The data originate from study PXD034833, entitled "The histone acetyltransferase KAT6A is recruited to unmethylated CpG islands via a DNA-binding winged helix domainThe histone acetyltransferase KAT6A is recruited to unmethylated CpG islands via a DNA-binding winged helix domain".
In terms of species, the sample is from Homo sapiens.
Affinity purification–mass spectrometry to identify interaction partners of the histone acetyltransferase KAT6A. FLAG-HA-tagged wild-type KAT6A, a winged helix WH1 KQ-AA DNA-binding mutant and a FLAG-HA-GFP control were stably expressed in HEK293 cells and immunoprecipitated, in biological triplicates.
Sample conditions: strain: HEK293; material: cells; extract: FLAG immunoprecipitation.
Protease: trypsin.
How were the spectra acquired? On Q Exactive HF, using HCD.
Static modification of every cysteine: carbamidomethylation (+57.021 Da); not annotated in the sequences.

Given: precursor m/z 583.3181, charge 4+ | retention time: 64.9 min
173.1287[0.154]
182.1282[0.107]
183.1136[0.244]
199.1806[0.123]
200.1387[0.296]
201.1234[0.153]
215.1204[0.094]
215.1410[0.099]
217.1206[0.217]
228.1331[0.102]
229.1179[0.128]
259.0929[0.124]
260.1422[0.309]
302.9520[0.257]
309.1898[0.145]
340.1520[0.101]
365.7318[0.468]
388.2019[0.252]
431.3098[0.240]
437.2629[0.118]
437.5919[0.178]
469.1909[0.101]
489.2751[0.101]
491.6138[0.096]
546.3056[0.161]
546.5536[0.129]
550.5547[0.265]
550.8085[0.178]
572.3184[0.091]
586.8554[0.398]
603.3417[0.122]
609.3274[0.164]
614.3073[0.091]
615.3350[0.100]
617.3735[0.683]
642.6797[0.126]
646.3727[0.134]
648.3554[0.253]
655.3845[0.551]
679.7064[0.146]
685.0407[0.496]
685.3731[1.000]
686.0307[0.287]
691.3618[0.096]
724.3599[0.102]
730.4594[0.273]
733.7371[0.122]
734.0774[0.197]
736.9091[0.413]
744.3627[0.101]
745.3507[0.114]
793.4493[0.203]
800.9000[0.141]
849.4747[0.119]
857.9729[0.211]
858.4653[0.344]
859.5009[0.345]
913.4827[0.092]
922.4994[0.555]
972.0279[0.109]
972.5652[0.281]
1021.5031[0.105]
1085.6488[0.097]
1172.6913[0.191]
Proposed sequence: MKQVEELYHSLLELGEKRK
Conf.: 99%
Modifications: none
Precursor error: -1.3 ppm
Share of listed intensity explained: 66%
Cleavages seen: 15 of 18
Protein: Spectrin alpha chain, non-erythrocytic 1 (SPTAN1, Q13813)
Observed mass: 2329.243 Da
Order not shown by the fragments: G15-E16, K17-K19
Marked peaks:
173.1287 → internal-SL-CO
183.1136 → internal-SL-H2O
200.1387 → internal-QV-CO
201.1234 → internal-SL
228.1331 → internal-QV
229.1179 → internal-VE
259.0929 → internal-EE
260.1422 → b2
309.1898 → y5(2+)
365.7318 → y6(2+)
388.2019 → b3
431.3098 → y3
437.2629 → y11(3+)
491.6138 → y12(3+)
550.5547 → y18(4+)
550.8085 → y18(4+)+i
572.3184 → y14(3+)
586.8554 → y10(2+)
615.3350 → y15(3+)
617.3735 → y5
646.3727 → y11-H2O(2+)
648.3554 → y16(3+)
655.3845 → y11(2+)
730.4594 → y6
733.7371 → y18(3+)
734.0774 → y18(3+)+i
736.9091 → y12(2+)
745.3507 → b6
793.4493 → y13(2+)
800.9000 → b13(2+)
849.4747 → y14-NH3(2+)
857.9729 → y14(2+)
859.5009 → y7
913.4827 → y15-H2O(2+)
922.4994 → y15(2+)
972.0279 → y16(2+)
972.5652 → y8
1021.5031 → b8
1085.6488 → y9
1172.6913 → y10